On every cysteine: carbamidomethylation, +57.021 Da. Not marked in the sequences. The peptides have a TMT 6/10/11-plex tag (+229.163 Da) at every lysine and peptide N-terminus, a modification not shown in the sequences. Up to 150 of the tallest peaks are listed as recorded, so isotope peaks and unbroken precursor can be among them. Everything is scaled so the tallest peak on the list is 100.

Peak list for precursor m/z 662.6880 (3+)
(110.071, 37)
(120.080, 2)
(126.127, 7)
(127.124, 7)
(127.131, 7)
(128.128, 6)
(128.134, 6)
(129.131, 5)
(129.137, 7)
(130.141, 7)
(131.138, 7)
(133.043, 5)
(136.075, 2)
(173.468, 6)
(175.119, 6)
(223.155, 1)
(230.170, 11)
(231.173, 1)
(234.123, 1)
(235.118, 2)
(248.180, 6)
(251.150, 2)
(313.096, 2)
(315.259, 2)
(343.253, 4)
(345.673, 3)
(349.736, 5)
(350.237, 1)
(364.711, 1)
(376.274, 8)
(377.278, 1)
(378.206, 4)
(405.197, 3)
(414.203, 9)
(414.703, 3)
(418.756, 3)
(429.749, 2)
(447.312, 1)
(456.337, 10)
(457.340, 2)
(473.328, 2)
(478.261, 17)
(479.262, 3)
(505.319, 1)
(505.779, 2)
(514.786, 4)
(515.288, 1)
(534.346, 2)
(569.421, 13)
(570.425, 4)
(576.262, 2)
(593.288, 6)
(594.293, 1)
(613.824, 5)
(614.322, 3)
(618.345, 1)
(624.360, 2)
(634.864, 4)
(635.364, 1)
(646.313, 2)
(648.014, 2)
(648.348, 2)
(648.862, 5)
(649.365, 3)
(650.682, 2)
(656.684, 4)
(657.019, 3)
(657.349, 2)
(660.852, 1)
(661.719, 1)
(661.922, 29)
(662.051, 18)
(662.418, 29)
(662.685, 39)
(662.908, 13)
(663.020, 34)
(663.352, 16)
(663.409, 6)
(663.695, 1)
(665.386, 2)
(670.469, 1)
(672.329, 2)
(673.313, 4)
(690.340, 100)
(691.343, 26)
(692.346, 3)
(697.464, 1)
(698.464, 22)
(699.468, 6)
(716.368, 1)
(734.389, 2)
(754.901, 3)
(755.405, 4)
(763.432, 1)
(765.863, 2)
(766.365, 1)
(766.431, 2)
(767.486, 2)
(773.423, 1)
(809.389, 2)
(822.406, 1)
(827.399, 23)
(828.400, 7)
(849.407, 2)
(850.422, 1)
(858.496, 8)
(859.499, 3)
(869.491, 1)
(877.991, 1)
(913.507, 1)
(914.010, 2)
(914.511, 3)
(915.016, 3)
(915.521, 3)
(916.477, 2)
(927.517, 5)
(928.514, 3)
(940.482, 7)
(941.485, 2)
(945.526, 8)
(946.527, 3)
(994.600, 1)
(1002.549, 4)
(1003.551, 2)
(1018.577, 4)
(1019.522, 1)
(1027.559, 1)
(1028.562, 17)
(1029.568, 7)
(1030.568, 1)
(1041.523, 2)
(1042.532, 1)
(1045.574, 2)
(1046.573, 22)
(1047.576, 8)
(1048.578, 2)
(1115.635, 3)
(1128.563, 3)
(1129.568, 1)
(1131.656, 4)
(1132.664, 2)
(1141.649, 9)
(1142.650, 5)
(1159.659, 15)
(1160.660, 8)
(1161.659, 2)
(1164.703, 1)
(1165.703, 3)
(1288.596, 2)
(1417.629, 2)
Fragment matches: {"690.34": "y6", "662.69": "precursor^3", "110.07": "H immonium", "663.02": "precursor^3 isotope", "691.34": "y6 isotope", "827.40": "y7", "1046.57": "b7", "698.46": "b4", "478.26": "y4", "1028.56": "b7-H2O", "663.35": "precursor^3 2nd isotope", "1159.66": "b8", "569.42": "b3", "230.17": "intact tag", "456.34": "b2", "414.20": "y7^2", "1141.65": "b8-H2O", "1047.58": "b7 isotope", "1160.66": "b8 isotope", "945.53": "b6", "858.50": "b5", "1029.57": "b7-H2O isotope", "127.12": "reporter ion", "127.13": "reporter ion", "828.40": "y7 isotope", "126.13": "reporter ion", "131.14": "reporter ion", "130.14": "reporter ion", "129.14": "reporter ion", "940.48": "y8", "128.13": "reporter ion", "128.13": "reporter ion", "175.12": "y1", "593.29": "y5", "699.47": "b4 isotope", "133.04": "C(cam) immonium", "648.86": "b9^2", "1142.65": "b8-H2O isotope", "129.13": "reporter ion", "927.52": "b6-H2O", "1018.58": "a7", "343.25": "b1", "1131.66": "a8", "673.31": "y6-NH3", "755.41": "b11^2 isotope", "656.68": "precursor-H2O^3", "570.43": "b3 isotope", "649.37": "b9^2 isotope", "405.20": "y7-H2O^2", "345.67": "y6^2", "414.70": "y7^2 isotope", "1128.56": "y10", "946.53": "b6 isotope", "928.51": "b6-H2O isotope", "657.02": "precursor-H2O^3 isotope", "859.50": "b5 isotope", "754.90": "b11^2", "479.26": "y4 isotope", "692.35": "y6 2nd isotope", "1041.52": "y9", "657.35": "precursor-H2O^3 2nd isotope", "251.15": "int. LH", "672.33": "y6-H2O", "941.49": "y8 isotope", "1417.63": "y12", "457.34": "b2 isotope", "1048.58": "b7 2nd isotope", "1288.60": "y11", "576.26": "y5-NH3", "1132.66": "a8 isotope", "1161.66": "b8 2nd isotope", "235.12": "int. HP", "809.39": "y7-H2O", "315.26": "a1", "765.86": "y13^2", "231.17": "intact tag isotope", "223.16": "int. LH-CO", "766.37": "y13^2 isotope", "1042.53": "y9 isotope", "1030.57": "b7-H2O 2nd isotope", "594.29": "y5 isotope", "670.47": "a4", "1129.57": "y10 isotope", "822.41": "y14^2"}
Putative peptide: LIIECSTLHPDTTTR
Conf.: almost certain
Alternatives: none found
Mods: only the fixed ones; Matched intensity: 74%; Cleavages seen: 12 of 14; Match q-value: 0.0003; Observed mass: 1985.042 Da; Order taken from the database: none

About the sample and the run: This one is from Thermochaetoides thermophila. Conditions of this sample: strain: CGMCC 3.17990; material: mycelium; medium: CCM medium; time: 3 days growth; temperature: 30, 50 and 55 °C mixed in one TMT set; fraction: 4. Proteins were proteolysed with trypsin. Precursors were fragmented using HCD; instrument: Q Exactive Plus.